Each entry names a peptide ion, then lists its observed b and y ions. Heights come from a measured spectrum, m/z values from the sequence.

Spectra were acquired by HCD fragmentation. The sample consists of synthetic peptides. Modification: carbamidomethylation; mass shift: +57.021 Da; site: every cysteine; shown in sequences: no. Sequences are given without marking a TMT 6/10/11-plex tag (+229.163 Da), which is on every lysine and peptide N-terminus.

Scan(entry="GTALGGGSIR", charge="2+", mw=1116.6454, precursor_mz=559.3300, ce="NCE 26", ms2={175.12: (1000, "y1+"), 287.19: (90, "b1+"), 288.20: (120, "y2+"), 388.24: (160, "b2+"), 459.28: (190, "b3+"), 546.30: (200, "y6+"), 572.36: (300, "b4+"), 629.38: (110, "b5+"), 659.38: (180, "y7+"), 686.40: (90, "b6+"), 730.42: (150, "y8+"), 743.42: (190, "b7+"), 830.46: (580, "b8+"), 831.47: (230, "y9+"), 943.54: (540, "b9+")})

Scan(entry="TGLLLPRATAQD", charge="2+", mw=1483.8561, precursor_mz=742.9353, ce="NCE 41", ms2={134.04: (20, "y1+"), 262.10: (60, "y2+"), 331.22: (160, "b1+"), 333.14: (10, "y3+"), 388.24: (220, "b2+"), 490.83: (80, "b7++"), 501.32: (570, "b3+"), 526.34: (20, "b8++"), 576.87: (30, "b9++"), 612.39: (40, "b10++"), 614.41: (1000, "b4+"), 661.33: (30, "y6+"), 676.42: (110, "b11++"), 727.49: (880, "b5+"), 758.38: (270, "y7+"), 824.54: (20, "b6+"), 871.46: (160, "y8+"), 984.55: (160, "y9+"), 1097.63: (60, "y10+"), 1154.65: (260, "y11+")})

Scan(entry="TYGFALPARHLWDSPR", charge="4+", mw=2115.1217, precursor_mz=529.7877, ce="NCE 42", ms2={175.12: (370, "y1+"), 272.17: (140, "y2+"), 331.22: (260, "b1+"), 359.20: (920, "y3+"), 412.22: (40, "y10+++"), 455.73: (30, "y7++"), 474.23: (190, "y4+"), 494.28: (210, "b2+"), 533.78: (30, "y8++"), 551.30: (1000, "b3+"), 569.30: (100, "y9++"), 603.85: (70, "b9++"), 617.83: (920, "y10++"), 660.31: (210, "y5+"), 672.37: (40, "b10++"), 674.37: (80, "y11++"), 698.37: (890, "b4+"), 709.89: (70, "y12++"), 769.41: (480, "b5+"), 773.39: (110, "y6+"), 882.49: (20, "b6+"), 910.45: (120, "y7+")})

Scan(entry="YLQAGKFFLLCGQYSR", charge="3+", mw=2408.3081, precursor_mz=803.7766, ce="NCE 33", ms2={175.12: (516, "y1+"), 262.15: (109, "y2+"), 393.23: (766, "b1+"), 425.21: (78, "y3+"), 506.32: (453, "b2+"), 560.35: (672, "b6++"), 610.29: (234, "y5+"), 633.88: (672, "b7++"), 634.38: (734, "b3+"), 705.41: (266, "b4+"), 707.42: (812, "b8++"), 762.43: (141, "b5+"), 763.96: (1000, "b9++"), 770.33: (422, "y6+"), 820.50: (859, "b10++"), 824.45: (78, "y11++"), 852.96: (328, "y12++"), 883.41: (391, "y7+"), 888.48: (484, "y13++"), 900.52: (312, "b11++"), 929.03: (94, "b12++"), 952.51: (406, "y14++"), 993.06: (391, "b13++"), 996.49: (266, "y8+"), 1009.05: (547, "y15++"), 1074.59: (156, "b14++"), 1118.11: (266, "b15++"), 1143.56: (219, "y9+"), 1290.63: (141, "y10+")})

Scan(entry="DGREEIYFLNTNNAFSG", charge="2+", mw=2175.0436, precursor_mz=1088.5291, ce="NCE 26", ms2={310.14: (40, "y3+"), 345.20: (330, "b1+"), 609.26: (40, "y6+"), 676.86: (30, "b9++"), 687.36: (50, "b4+"), 710.31: (30, "y7+"), 733.88: (60, "b10++"), 784.40: (50, "b11++"), 816.40: (60, "b5+"), 824.35: (50, "y8+"), 841.42: (150, "b12++"), 898.44: (450, "b13++"), 929.49: (150, "b6+"), 933.96: (1000, "b14++"), 937.44: (60, "y9+"), 1007.50: (840, "b15++"), 1051.01: (460, "b16++"), 1084.51: (30, "y10+"), 1092.55: (140, "b7+"), 1239.62: (120, "b8+"), 1247.57: (30, "y11+"), 1352.70: (150, "b9+"), 1466.75: (50, "b10+"), 1681.84: (20, "b12+"), 1831.86: (40, "y16+")})

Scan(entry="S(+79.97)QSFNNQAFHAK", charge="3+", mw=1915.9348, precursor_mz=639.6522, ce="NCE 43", ms2={292.69: (180, "y3++"), 376.28: (670, "y1+"), 397.17: (80, "b1+"), 447.31: (1000, "y2+"), 525.23: (30, "b2+"), 584.37: (280, "y3+"), 612.26: (50, "b3+"), 802.48: (40, "y5+"), 873.37: (60, "b5+"), 987.41: (20, "b6+")})

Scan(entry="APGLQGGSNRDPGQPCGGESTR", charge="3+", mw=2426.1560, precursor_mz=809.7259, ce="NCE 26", ms2={175.12: (28, "y1+"), 301.21: (181, "b1+"), 363.20: (42, "y3+"), 432.19: (28, "y8++"), 568.37: (28, "b4+"), 573.25: (14, "y11++"), 584.33: (28, "b10++"), 606.28: (14, "y6+"), 641.84: (1000, "b11++"), 782.91: (125, "b14++"), 863.37: (83, "y8+"), 866.38: (14, "y17++"), 911.45: (14, "b16++"), 930.41: (14, "y18++"), 1032.99: (83, "b19++"), 1063.99: (361, "y21++"), 1127.03: (28, "b21++"), 1145.50: (431, "y11+"), 1260.53: (28, "y12+")})

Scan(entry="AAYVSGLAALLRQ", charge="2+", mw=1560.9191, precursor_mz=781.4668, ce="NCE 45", ms2={147.08: (140, "y1+"), 301.21: (1000, "b1+"), 303.18: (120, "y2+"), 372.24: (860, "b2+"), 416.26: (60, "y3+"), 529.35: (40, "y4+"), 535.31: (510, "b3+"), 600.38: (30, "y5+"), 634.38: (180, "b4+"), 671.42: (30, "y6+"), 721.41: (110, "b5+"), 778.43: (500, "b6+"), 784.50: (10, "y7+"), 841.53: (30, "y8+"), 891.51: (160, "b7+"), 928.56: (70, "y9+"), 962.55: (130, "b8+"), 1027.63: (40, "y10+"), 1033.59: (80, "b9+"), 1146.67: (10, "b10+"), 1190.69: (30, "y11+"), 1261.73: (50, "y12+")})

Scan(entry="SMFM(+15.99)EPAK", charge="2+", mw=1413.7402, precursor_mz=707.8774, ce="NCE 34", ms2={317.20: (370, "b1+"), 376.28: (360, "y1+"), 447.31: (60, "y2+"), 448.24: (390, "b2+"), 544.37: (1000, "y3+"), 595.31: (290, "b3+"), 673.41: (190, "y4+"), 742.35: (50, "b4+"), 820.44: (30, "y5+"), 871.39: (100, "b5+"), 967.51: (30, "y6+"), 1039.48: (10, "b7+"), 1098.55: (20, "y7+")})

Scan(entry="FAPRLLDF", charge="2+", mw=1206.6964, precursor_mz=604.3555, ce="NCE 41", ms2={166.09: (117, "y1+"), 281.11: (143, "y2+"), 351.22: (493, "b4++"), 377.24: (416, "b1+"), 407.76: (104, "b5++"), 448.28: (1000, "b2+"), 464.30: (130, "b6++"), 521.82: (455, "b7++"), 545.33: (26, "b3+"), 760.44: (208, "y6+"), 814.51: (78, "b5+"), 831.47: (247, "y7+")})